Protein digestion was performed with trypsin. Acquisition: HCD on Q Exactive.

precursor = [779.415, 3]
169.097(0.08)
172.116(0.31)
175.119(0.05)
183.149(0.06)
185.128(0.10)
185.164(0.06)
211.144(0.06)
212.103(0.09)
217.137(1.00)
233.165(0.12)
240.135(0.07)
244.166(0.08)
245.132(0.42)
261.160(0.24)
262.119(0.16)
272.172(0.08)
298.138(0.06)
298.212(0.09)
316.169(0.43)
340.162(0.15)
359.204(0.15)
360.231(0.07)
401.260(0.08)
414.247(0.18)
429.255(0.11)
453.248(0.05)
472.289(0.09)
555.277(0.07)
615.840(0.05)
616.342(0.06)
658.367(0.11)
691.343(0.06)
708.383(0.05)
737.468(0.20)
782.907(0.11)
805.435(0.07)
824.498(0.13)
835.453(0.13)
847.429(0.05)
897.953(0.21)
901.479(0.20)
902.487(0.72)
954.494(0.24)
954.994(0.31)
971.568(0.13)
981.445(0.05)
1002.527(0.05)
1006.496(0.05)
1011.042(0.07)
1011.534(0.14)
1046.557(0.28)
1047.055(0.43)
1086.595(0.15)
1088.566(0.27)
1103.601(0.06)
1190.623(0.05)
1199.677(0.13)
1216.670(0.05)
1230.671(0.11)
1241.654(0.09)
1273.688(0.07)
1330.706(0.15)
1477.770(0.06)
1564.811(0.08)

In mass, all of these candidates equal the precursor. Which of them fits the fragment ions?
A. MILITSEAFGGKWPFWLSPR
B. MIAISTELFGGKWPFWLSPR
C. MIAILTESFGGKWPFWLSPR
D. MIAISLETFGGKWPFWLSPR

MIAILTESFGGKWPFWLSPR, candidate C. A count of matched b and y ions gives 14 for A, 18 for B, 22 for C and 18 for D.

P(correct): 0.99
Fragment ions: y(1) (175.119), internal IA (185.128), a(2) (217.137), b(2) (245.132), internal FGG (262.119), y(2) (272.172), internal IAI (298.212), b(3) (316.169), y(3) (359.204), a(4) (401.260), b(4) (429.255), y(4) (472.289), y(5) (658.367), y(13)^2 (782.907), y(6) (805.435), y(14)^2 (847.429), y(15)^2 (897.953), y(7) (902.487), y(16)^2 (954.494), y(16)^2 13C (954.994), y(17)-NH3^2 (1002.527), y(17)^2 (1011.042), y(18)^2 (1046.557), y(18)^2 13C (1047.055), y(8) (1088.566), y(9) (1216.670), y(10) (1273.688), y(11) (1330.706), y(12) (1477.770), y(13) (1564.811)